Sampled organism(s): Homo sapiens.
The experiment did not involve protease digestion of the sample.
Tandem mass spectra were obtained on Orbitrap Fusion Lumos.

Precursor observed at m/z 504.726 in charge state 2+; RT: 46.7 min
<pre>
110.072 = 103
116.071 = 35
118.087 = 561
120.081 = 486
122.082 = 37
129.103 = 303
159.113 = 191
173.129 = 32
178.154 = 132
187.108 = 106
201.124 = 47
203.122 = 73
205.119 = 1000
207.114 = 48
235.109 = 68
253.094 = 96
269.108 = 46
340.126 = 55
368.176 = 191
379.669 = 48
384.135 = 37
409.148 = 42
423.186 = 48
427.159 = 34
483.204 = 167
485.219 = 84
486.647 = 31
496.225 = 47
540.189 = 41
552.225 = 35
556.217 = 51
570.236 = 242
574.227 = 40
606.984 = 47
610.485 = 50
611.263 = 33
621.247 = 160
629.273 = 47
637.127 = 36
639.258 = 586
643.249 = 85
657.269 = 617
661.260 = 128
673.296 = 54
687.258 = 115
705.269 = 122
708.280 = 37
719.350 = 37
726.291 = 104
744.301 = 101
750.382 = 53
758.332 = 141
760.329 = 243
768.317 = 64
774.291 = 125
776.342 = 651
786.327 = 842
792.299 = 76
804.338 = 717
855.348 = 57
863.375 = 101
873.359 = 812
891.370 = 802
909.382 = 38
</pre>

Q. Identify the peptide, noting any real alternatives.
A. VMHDSSFSV
Est. probability: 0.99

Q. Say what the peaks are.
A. 110.072: immonium H, 118.087: y1, 120.081: immonium F, 187.108: y2-H2O, 203.122: a2, 205.119: y2, 207.114: internal-SF-CO, 235.109: internal-SF, 253.094: internal-HD, 269.108: internal-MH, 340.126: internal-HDS, 368.176: b3, 384.135: internal-MHD, 427.159: internal-HDSS, 483.204: b4, 552.225: b5-H2O, 570.236: b5, 629.273: a6, 639.258: b6-H2O, 657.269: b6, 760.329: y7-H2O, 776.342: a7, 786.327: b7-H2O, 804.338: b7, 863.375: a8, 873.359: b8-H2O, 891.370: b8, 909.382: y8

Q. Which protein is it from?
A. Activity-dependent neuroprotector homeobox protein 2 (ADNP2, Q6IQ32), residues 968 to 976.